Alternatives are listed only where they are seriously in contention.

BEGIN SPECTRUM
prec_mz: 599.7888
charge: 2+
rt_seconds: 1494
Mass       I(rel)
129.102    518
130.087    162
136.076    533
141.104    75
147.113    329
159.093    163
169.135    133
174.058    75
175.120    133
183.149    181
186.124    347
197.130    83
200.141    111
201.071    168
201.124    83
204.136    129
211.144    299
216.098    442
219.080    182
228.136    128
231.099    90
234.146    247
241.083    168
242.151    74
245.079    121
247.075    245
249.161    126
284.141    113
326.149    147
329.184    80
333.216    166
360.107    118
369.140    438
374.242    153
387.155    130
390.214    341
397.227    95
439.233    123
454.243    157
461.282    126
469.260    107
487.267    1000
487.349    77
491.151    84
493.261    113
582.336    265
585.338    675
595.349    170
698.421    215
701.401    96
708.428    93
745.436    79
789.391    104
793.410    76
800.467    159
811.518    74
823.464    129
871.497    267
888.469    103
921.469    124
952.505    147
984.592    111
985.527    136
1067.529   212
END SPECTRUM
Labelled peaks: 147.113 is y1; 234.146 is y2; 333.216 is y3; 595.349 is y5; 708.428 is y6; 823.464 is y7; 952.505 is y8; 1067.529 is y9; 247.075 is b2; 491.151 is b4; 129.102 is y1-H2O; 130.087 is y1-NH3; 219.080 is a2; 360.107 is internal DED; 136.076 is Y immonium
Plausible peptides: {"MDEDIYVVSK": "99%"}
PTMs: none | Elemental formula: C52H83N11O19S | Precursor mass error: +3.6 ppm | Bond coverage: 8 of 9 | Precursor neutral mass: 1197.563 Da | Order not fixed by the main ion series: Y6-V7

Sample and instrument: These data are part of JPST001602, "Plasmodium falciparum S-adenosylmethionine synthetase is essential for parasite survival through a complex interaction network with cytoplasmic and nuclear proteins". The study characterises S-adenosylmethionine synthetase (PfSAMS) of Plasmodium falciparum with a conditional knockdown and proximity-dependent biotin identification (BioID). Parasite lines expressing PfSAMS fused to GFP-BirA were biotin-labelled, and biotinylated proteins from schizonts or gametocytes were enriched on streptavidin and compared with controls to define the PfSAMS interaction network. Recorded for this sample: organism: Plasmodium falciparum; strain: NF54; extract: streptavidin pull-down of biotinylated proteins; method: nanoLC-MS/MS Orbitrap Exploris 480 DDA positive mode. The digestion used trypsin. Dissociation method: HCD.